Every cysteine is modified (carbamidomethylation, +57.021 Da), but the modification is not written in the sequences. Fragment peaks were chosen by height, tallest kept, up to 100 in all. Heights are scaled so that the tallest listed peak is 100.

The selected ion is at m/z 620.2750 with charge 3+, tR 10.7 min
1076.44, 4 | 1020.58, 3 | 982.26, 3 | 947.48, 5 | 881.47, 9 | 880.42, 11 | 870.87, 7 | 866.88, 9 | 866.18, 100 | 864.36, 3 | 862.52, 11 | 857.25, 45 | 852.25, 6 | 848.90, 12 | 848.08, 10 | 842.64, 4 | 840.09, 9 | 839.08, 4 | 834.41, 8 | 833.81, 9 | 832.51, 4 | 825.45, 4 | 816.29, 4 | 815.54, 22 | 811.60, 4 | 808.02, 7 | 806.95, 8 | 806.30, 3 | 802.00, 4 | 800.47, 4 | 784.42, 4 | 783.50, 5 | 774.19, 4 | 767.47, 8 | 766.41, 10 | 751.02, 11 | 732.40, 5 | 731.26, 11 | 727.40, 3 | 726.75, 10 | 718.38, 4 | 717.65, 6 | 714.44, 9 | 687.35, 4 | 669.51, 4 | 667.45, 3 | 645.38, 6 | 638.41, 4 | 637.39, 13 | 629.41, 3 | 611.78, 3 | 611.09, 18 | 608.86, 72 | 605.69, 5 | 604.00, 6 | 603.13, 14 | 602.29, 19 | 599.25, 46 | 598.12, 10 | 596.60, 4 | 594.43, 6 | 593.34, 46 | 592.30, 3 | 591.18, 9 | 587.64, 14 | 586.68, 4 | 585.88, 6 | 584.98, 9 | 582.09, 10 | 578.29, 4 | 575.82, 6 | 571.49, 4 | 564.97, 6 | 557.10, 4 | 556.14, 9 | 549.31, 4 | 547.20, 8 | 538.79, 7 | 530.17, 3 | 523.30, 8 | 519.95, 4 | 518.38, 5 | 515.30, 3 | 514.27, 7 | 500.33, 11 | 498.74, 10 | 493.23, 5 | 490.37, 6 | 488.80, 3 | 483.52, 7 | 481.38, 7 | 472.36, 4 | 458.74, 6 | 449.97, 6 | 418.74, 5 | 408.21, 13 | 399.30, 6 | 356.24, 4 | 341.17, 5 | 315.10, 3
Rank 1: KTEKEDTM(ox)NENDNFK 99%
Bonds covered: 11 of 14
From protein: Uncharacterized protein (NWMN_0364, A0A0H3K685)
Measured neutral mass: 1857.803 Da
Residues the ladder does not order: K4-D6, N13-F14
Interpreted peaks: 341.17 b3-H2O+ | 408.21 y3+ | 514.27 y8++ | 523.30 y4+ | 599.25 b5-NH3+ | 637.39 y5+ | 638.41 y5+ 13C | 714.44 b6-NH3+ | 726.75 b12++ | 731.26 b6+ | 732.40 b6+ 13C | 751.02 y12++ | 766.41 y6+ | 815.54 y13++ | 832.51 b7+ | 848.08 b14-H2O++ | 857.25 b14++ | 866.18 y14++ | 880.42 y7+

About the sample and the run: The sample under study is from Staphylococcus aureus subsp. aureus str. Newman. Proteolysis was carried out with trypsin. Which fragmentation method? CID. Fragment tolerance: 0.5 m/z.